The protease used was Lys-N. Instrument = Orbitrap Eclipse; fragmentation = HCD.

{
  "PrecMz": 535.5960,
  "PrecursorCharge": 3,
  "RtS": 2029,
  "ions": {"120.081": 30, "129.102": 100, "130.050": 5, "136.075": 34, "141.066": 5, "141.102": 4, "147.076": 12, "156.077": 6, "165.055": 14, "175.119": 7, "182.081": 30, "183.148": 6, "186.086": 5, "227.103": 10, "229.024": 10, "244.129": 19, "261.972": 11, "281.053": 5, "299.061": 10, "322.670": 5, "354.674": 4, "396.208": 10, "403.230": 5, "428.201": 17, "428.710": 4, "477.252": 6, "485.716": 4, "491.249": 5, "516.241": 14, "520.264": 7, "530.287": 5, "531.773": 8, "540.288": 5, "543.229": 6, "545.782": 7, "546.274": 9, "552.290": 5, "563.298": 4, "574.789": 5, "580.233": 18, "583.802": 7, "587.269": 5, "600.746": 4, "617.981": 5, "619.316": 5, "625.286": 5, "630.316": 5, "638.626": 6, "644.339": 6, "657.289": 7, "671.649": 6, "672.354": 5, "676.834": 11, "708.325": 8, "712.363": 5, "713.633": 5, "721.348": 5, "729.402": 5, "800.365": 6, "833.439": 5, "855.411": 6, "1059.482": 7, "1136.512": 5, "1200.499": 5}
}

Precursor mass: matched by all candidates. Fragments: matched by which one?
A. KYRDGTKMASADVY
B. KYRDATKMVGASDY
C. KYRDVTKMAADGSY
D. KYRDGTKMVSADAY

Selected: D, KYRDGTKMVSADAY.

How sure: secure
Marked peaks: 136.075 [imm Y], 182.081 [y1], 531.773 [b9-NH3²⁺], 540.288 [b9²⁺], 546.274 [b4-NH3], 563.298 [b4], 574.789 [b10-H2O²⁺], 583.802 [b10²⁺], 619.316 [b11²⁺], 625.286 [y6], 676.834 [b12²⁺], 712.363 [b13²⁺]